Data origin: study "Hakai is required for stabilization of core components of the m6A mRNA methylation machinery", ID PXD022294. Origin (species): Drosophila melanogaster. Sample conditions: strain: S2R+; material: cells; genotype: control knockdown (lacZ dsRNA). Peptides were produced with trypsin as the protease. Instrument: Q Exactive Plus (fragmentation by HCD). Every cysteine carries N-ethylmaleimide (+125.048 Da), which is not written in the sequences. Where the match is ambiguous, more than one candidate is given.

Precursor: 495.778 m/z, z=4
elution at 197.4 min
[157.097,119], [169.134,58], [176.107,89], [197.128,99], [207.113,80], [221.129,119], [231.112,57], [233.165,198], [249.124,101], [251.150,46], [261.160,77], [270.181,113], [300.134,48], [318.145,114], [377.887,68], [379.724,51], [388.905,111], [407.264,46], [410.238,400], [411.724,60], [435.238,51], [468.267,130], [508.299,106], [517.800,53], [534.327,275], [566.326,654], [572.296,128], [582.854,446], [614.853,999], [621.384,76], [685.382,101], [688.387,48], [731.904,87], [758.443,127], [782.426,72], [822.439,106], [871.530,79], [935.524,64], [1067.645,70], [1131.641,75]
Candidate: GVIFTSFPPVLHLHLM[Oxidation]R (prob. 99%)
Modifications: oxidation on M16; Molecular formula: C94H146N24O21S; Matched intensity: 92%; Organism: Drosophila melanogaster
What each peak is: 435.238 y3 | 572.296 y4 | 685.382 y5 | 822.439 y6 | 411.724 y6^2 | 935.524 y7 | 468.267 y7^2 | 517.800 y8^2 | 1131.641 y9 | 566.326 y9^2 | 377.887 y9^3 | 614.853 y10^2 | 410.238 y10^3 | 688.387 y11^2 | 731.904 y12^2 | 782.426 y13^2 | 157.097 b2 | 270.181 b3 | 508.299 y4-64 | 621.384 y5-64 | 758.443 y6-64 | 379.724 y6-64^2 | 871.530 y7-64 | 1067.645 y9-64 | 534.327 y9-64^2 | 582.854 y10-64^2 | 169.134 internal PV-28 | 197.128 internal PV | 221.129 internal FT-28 | 231.112 internal FT-18 | 233.165 internal IF-28 | 249.124 internal FT | 251.150 internal LH | 261.160 internal IF | 407.264 internal PPVL